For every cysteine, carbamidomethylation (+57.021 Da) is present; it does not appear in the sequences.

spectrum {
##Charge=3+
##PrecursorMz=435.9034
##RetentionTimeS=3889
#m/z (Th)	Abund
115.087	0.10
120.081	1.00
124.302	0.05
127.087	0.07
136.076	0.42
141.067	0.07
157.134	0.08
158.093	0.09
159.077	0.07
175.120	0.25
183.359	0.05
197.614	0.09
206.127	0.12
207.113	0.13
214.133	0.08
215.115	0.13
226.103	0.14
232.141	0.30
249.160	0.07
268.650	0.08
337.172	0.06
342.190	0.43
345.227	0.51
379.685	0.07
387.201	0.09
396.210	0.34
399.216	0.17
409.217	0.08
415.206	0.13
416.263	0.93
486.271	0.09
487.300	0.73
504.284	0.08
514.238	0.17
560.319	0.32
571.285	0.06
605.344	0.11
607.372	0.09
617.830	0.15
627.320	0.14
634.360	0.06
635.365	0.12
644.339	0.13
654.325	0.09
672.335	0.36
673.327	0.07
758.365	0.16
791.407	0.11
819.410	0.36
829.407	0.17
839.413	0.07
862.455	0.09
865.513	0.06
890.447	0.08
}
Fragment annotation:
  175.120 y1
  232.141 y2
  345.227 y3
  416.263 y4
  487.300 y5
  634.360 y6
  560.319 y10(2+)
  617.830 y11(2+)
  571.285 b5
  672.335 b6
  819.410 b7
  890.447 b8
  158.093 y1-NH3
  215.115 y2-NH3
  654.325 b6-H2O
  159.077 a2
  644.339 a6
  791.407 a7
  486.271 int LRDT
  120.081 imm(F)
Leading candidate: ADLRDTFAALGR (prob. 99%)
Molecular formula: C56H92N18O18; Theoretical neutral mass: 1304.6837 Da; Error: +3.6 ppm; Cleavages seen: 9 of 11; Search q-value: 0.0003; Neutral mass: 1304.688 Da
Likely co-fragmented peptide: GRQPPVLYAMLDHSR, 4+, precursor 435.73. Ions: b3 342.190, y4 514.238, y5 627.320, b6 635.365, y6 758.365, y7 829.407

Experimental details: The study covers Anolis carolinensis and Pogona vitticeps. The peptides result from digestion with trypsin. The peptide ions were fragmented by HCD; the mass spectrometer was Orbitrap Exploris 480.